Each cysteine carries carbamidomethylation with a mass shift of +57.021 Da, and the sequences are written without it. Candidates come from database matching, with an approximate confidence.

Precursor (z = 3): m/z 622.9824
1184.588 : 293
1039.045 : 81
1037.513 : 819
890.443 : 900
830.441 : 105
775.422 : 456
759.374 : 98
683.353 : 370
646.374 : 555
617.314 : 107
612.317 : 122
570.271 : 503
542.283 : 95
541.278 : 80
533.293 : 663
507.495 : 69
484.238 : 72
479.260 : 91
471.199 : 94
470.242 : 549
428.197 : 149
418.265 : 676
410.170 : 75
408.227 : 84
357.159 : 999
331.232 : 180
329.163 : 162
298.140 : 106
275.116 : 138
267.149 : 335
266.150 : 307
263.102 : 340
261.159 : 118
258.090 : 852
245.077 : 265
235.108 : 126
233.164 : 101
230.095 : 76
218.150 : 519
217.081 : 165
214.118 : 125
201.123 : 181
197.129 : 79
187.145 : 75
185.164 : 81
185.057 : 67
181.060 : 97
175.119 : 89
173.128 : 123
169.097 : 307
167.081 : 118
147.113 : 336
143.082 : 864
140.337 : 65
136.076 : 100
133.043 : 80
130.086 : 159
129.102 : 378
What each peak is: 147.113 (y1); 218.150 (y2); 331.232 (y3); 418.265 (y4); 533.293 (y5); 267.149 (y5^2); 646.374 (y6); 775.422 (y7); 890.443 (y8); 1037.513 (y9); 1184.588 (y10); 143.082 (b2); 214.118 (b3); 471.199 (b5); 570.271 (b6); 683.353 (b7); 129.102 (y1-H2O); 130.086 (y1-NH3); 201.123 (y2-NH3); 169.097 (int AP); 217.081 (int DE-CO); 230.095 (int PC-CO); 233.164 (int LF-CO); 235.108 (int FD-CO); 245.077 (int DE); 258.090 (int PC); 261.159 (int LF); 263.102 (int FD); 357.159 (int PCV); 408.227 (int LFF); 410.170 (int FFD); 428.197 (int APCV); 470.242 (int PCVL); 617.314 (int PCVLF); 133.043 (C(cam) immonium)
Proposed peptides:
* AAAPCVLFFDELDSIAK [99%]
Mods: only the fixed ones; Theoretical neutral mass: 1865.9233 Da; Mass error: +1.1 ppm; Matched intensity: 84%; Bonds covered: 14 of 16; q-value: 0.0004; Order taken from the database: P4-C5

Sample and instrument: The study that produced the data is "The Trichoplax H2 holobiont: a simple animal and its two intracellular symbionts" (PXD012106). Organism: Trichoplax sp. H2. Recorded for this sample: material: whole animals. Proteins were digested with trypsin. Instrument: Q Exactive (fragmentation by HCD).